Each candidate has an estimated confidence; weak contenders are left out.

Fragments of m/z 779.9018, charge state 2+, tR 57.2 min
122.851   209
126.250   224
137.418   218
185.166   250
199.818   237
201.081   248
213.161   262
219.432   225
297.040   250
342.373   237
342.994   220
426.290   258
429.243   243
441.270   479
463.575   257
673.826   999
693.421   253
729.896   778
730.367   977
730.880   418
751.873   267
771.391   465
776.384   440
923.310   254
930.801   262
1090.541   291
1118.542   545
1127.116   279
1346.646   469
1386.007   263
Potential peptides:
1. VLK(+100.02)ENVAKDDAEK	90%
Modifications: succinylation on K3
Elemental formula: C66H111N17O26
Theoretical neutral mass: 1557.7886 Da
Error: +0.3 ppm
Explained intensity: 45%
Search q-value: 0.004
Source protein: Large ribosomal subunit protein bL12m (MNP1, P53163)
Location: 167-179
Observed mass: 1557.789 Da
Order not fixed by the main ion series: E4-V6, A7-K13
Annotation:
mz,ion
673.826,y11²⁺
730.367,y12²⁺
1118.542,y10
441.270,b3
1346.646,y11
771.391,prec-NH3²⁺
776.384,y7
213.161,b2
185.166,a2

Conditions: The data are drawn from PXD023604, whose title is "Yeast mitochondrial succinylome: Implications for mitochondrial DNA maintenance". Organism: Saccharomyces cerevisiae. The study maps lysine succinylation of proteins in purified mitochondria of Saccharomyces cerevisiae. Mitoplasts from wild type and an LSC1 deletion strain (succinyl-CoA ligase subunit) were analysed in biological triplicates, with anti-succinyllysine enrichment and a protein background aliquot. Conditions of this sample: material: mitochondria (mitoplasts); genotype: wild type; extract: anti-succinyllysine enrichment. The sample was digested using trypsin. Data were collected with HCD fragmentation on LTQ Orbitrap Elite.